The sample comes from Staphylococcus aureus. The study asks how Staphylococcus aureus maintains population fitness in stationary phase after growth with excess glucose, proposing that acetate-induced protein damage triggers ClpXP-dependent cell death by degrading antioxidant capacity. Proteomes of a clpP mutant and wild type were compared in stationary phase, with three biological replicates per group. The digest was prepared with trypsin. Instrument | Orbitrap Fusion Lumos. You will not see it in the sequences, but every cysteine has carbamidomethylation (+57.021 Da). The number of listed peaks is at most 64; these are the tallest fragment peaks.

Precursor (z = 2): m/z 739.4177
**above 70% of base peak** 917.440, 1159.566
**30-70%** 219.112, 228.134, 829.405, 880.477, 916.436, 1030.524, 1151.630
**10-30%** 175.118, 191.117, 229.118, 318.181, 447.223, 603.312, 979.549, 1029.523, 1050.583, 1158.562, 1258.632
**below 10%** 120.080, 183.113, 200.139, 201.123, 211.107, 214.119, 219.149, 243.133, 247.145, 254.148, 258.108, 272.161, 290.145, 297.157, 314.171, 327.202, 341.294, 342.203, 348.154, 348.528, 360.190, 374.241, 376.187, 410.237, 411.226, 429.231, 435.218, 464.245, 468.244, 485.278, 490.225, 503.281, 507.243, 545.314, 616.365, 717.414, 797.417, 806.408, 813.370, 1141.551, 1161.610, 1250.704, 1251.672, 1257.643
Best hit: LNVTAVYTIEQVK [confident]
Molecular formula: C67H112N16O21
Precursor mass error: +1.4 ppm
Explained intensity: 25%
Bond coverage: 9 of 12
Precursor neutral mass: 1476.821 Da
Stretches of unproven order: L1-N2, Q11-K13
Matched peaks:
y3+ 374.241
y4+ 503.281
y5+ 616.365
y6+ 717.414
y7+ 880.477
y8+ 979.549
y9+ 1050.583
y10+ 1151.630
y11+ 1250.704
b2+ 228.134
b3+ 327.202
y4-H2O+ 485.278
b2-NH3+ 211.107
b4-H2O+ 410.237
b4-NH3+ 411.226
a2+ 200.139
internal VTA-H2O 254.148
internal VTA 272.161
internal YTIE 507.243
Another precursor seems to contribute: AFVEISPELAEDR/2 at m/z 738.38, with y1+ 175.118, b2+ 219.112, y2+ 290.145, b3+ 318.181, b4+ 447.223, y4+ 490.225, y5+ 603.312, y7+ 829.405, y8+ 916.436, y9+ 1029.523, y10+ 1158.562